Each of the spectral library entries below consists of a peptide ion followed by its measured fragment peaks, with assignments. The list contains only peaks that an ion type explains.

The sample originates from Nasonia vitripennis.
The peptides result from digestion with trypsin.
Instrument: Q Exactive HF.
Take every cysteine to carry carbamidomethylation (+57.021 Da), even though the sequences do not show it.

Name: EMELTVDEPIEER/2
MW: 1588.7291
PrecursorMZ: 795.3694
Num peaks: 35
173.128 9 int. TV-CO
175.119 20 y1
183.113 4 int. TV-H2O
187.144 5 int. LT-CO
197.127 9 int. LT-H2O
201.123 10 int. TV
215.139 12 int. LT
225.122 4 int. EL-H2O
233.095 27 a2
243.079 30 b2-H2O
243.133 12 int. EL
261.090 27 b2
304.161 16 y2
326.170 11 int. ELT-H2O
344.180 5 int. ELT
372.121 32 b3-H2O
372.175 2 int. IEE
374.174 5 int. MEL
390.132 37 b3
433.203 7 y3
475.222 4 a4
485.204 6 b4-H2O
503.217 2 b4
586.250 15 b5-H2O
604.267 5 b5
626.314 4 y5-NH3
643.339 61 y5
772.380 56 y6
870.388 4 y7-NH3
887.408 95 y7
986.477 67 y8
1069.519 4 y9-H2O
1087.524 100 y9
1200.607 32 y10
1329.652 18 y11
ID confidence: 0.99

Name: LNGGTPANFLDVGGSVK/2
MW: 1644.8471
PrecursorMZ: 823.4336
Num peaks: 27
120.081 29 Imm-F
129.102 42 y1-H2O
130.086 14 y1-NH3
147.113 25 y1
200.140 8 a2
211.107 10 b2-NH3
216.098 7 int. GGT
228.134 24 b2
229.093 7 int. NGG
270.144 7 int. TPA
283.140 8 int. PAN
285.156 7 b3
330.141 10 int. NGGT
425.211 11 b5-H2O
426.199 6 b5-NH3
447.255 22 y5
546.326 21 y6
602.324 27 y12^2
658.319 9 int. PANFLD
661.352 21 y7
774.436 18 y8
921.511 17 y9
1035.545 22 y10
1106.584 11 y11
1185.614 6 y12-H2O
1203.636 100 y12
1418.734 11 y15
ID confidence: 0.99

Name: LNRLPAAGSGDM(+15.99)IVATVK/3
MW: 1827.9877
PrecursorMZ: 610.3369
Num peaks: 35
129.102 34 y1-H2O
130.086 15 y1-NH3
147.112 28 y1
201.123 100 y4-NH3^2
240.133 4 int. PAA
246.180 12 y2
249.159 7 b4^2
297.689 7 b5^2
320.089 7 int. GDM(+15.99)
347.228 15 y3
384.236 15 b3
389.228 9 y7^2
397.232 7 b8^2
418.264 27 y4
497.320 23 b4
517.334 39 y5
600.294 8 b12^2
630.419 23 y6
637.412 8 a6
665.409 27 b6
708.449 10 a7
736.444 30 b7
760.437 13 y7-NH3
777.455 10 y7
793.468 28 b8
875.454 7 y8-NH3
880.501 12 b9
885.495 9 y9-CH4SO
892.477 10 y8
932.486 13 y9-NH3
949.498 14 y9
1029.548 6 y11-CH4SO
1036.525 8 y10
1052.538 6 b11
1093.542 8 y11
ID confidence: 0.99